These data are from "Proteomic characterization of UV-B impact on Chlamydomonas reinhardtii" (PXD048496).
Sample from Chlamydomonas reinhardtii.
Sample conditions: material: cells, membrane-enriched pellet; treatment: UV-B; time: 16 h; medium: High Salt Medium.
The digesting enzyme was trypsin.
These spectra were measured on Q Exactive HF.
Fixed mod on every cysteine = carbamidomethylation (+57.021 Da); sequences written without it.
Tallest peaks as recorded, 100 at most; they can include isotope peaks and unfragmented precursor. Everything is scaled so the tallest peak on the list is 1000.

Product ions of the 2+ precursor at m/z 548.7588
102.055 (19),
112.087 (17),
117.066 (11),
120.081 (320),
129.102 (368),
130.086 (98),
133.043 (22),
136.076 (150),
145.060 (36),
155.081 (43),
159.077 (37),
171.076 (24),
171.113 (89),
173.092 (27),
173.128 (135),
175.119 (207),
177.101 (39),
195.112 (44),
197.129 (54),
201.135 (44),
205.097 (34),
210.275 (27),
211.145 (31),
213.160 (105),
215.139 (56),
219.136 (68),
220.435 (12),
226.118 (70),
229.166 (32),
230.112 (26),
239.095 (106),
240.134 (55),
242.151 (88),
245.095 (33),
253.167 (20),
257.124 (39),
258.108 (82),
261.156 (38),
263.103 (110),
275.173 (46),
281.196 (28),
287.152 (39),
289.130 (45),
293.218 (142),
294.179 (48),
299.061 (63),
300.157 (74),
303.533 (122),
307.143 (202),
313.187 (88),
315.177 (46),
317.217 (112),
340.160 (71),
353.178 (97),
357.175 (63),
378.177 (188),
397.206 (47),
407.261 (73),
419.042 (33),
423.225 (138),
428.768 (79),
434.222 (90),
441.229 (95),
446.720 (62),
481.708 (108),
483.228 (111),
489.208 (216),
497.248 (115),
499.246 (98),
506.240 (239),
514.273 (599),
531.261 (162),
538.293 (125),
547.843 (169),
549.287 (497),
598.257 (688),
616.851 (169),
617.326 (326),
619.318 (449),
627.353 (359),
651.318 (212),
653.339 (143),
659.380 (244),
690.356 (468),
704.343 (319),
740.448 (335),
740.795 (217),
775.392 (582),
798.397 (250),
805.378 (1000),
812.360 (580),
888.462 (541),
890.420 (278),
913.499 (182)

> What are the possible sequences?
SGFDALQACK
Reliability: 99%

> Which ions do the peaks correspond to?
117.066 → a2
120.081 → imm(F)
129.102 → y1-18
130.086 → y1-17
133.043 → imm(C(cam))
145.060 → b2
289.130 → y2-18
307.143 → y2
313.187 → internal ALQ
378.177 → y3
489.208 → y4-17
506.240 → y4
619.318 → y5
690.356 → y6
805.378 → y7

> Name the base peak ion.
The ion observed at m/z 805.378 is y7. It represents the last 7 residues (DALQACK), charge 1+.

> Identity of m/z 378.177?
Assignment for m/z 378.177: y3, i.e. the last 3 residues (ACK), charge 1+.

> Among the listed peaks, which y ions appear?
y2, y3, y4, y5, y6 and y7.